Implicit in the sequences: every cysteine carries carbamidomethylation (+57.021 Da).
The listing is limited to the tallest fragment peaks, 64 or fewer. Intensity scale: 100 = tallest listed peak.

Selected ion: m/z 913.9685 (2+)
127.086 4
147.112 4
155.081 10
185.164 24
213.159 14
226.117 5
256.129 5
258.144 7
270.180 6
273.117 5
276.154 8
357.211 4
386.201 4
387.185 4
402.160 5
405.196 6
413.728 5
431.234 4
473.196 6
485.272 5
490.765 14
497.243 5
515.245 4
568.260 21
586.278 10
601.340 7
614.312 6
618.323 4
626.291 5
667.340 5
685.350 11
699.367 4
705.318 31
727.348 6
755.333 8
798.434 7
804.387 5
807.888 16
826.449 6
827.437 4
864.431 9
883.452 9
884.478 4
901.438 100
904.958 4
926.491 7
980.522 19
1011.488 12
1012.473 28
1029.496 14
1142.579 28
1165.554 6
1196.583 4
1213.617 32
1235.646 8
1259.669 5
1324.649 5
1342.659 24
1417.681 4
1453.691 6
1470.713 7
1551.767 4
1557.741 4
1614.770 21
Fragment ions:
- y1, 147.112
- a2, 185.164
- b2, 213.159
- int(QP), 226.117
- y2-H2O, 258.144
- b3, 270.180
- int(GSQ), 273.117
- y2, 276.154
- b4, 357.211
- int(LGSQ), 386.201
- y3-H2O, 387.185
- int(GSQE), 402.160
- y3, 405.196
- b5, 485.272
- y4, 568.260
- b6, 614.312
- int(PVHYE), 626.291
- b7-H2O, 667.340
- b7, 685.350
- y5, 705.318
- y12-NH3^2+, 727.348
- int(PVHYEE), 755.333
- b8, 798.434
- y6, 804.387
- y14^2+, 807.888
- y15^2+, 864.431
- y7, 901.438
- prec-H2O^2+, 904.958
- b9, 926.491
- y8-H2O, 1011.488
- y8-NH3, 1012.473
- y8, 1029.496
- y9, 1142.579
- y10-NH3, 1196.583
- y10, 1213.617
- b12, 1259.669
- y11-H2O, 1324.649
- y11, 1342.659
- y12-NH3, 1453.691
- y12, 1470.713
- b14, 1551.767
- y13, 1557.741
- y14, 1614.770
Possible sequences:
  VLGSQEALQPVHYEEK - secure, 99%
Chemical formula: C81H127N21O27
Theoretical neutral mass: 1825.9210 Da
Precursor error: +0.8 ppm
Backbone bonds with an ion: 15 of 15
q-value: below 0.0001
Order not shown by the fragments: none

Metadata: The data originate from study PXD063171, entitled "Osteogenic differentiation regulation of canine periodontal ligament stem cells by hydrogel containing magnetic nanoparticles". The specimen is from Canis lupus lupus. Conditions of this sample: material: periodontal ligament stem cells. Digestion protease: trypsin. Acquisition was done on Q Exactive.